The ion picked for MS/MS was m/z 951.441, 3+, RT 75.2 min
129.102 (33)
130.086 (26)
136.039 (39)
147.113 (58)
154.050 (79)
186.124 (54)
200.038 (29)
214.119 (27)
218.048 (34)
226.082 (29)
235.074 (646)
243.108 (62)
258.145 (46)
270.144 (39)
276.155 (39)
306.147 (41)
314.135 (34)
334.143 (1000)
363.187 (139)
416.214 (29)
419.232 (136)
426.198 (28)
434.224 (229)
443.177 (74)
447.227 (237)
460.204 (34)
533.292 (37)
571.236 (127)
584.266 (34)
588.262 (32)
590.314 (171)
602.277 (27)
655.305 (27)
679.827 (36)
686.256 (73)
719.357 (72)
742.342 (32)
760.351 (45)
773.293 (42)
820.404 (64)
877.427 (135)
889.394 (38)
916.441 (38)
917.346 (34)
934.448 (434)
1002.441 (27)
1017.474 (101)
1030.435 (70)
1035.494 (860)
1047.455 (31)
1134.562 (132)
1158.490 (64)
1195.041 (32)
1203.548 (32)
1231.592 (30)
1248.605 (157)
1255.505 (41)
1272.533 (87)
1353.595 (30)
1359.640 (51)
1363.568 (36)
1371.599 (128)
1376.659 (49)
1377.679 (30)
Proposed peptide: SM(+15.99)VLPSEEQN(+0.98)SSGLQNVTGGTEGVASEK, medium, 75%; SM(+15.99)VLPSEEQ(+0.98)NSSGLQNVTGGTEGVASEK, very low, 15%
Localization is not certain.
From protein: Uncharacterized protein (AXG93_163s1270, A0A176VCA7)
Protein positions: 1034-1061
Observed mass: 2851.301 Da
What each peak is (first sequence): y1 at 147.113, y2 at 276.155, y3 at 363.187, y4 at 434.224, y5 at 533.292, y6 at 590.314, y7 at 719.357, y8 at 820.404, y9 at 877.427, y10 at 934.448, y11 at 1035.494, y12 at 1134.562, y13 at 1248.605, y14 at 1376.659, y24++ at 1203.548, b2 at 235.074, b3 at 334.143, b4 at 447.227, b7 at 760.351, b8 at 889.394, b13 at 1363.568, y1-H2O at 129.102, y1-NH3 at 130.086, y2-H2O at 258.145, y4-H2O at 416.214, y10-H2O at 916.441, y14-NH3 at 1359.640, y14-H2O++ at 679.827, y24-NH3++ at 1195.041, b3-CH4SO at 270.144, b7-H2O at 742.342, a3 at 306.147, a4 at 419.232, int. NV-CO at 186.124, int. NV at 214.119, int. QN at 243.108, int. PSE at 314.135, int. PSEE at 443.177, int. PSEEQ at 571.236

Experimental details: The analysed material came from Marchantia polymorpha. The peptides result from digestion with trypsin. The peptide ions were fragmented by HCD; the mass spectrometer was Orbitrap Exploris 480.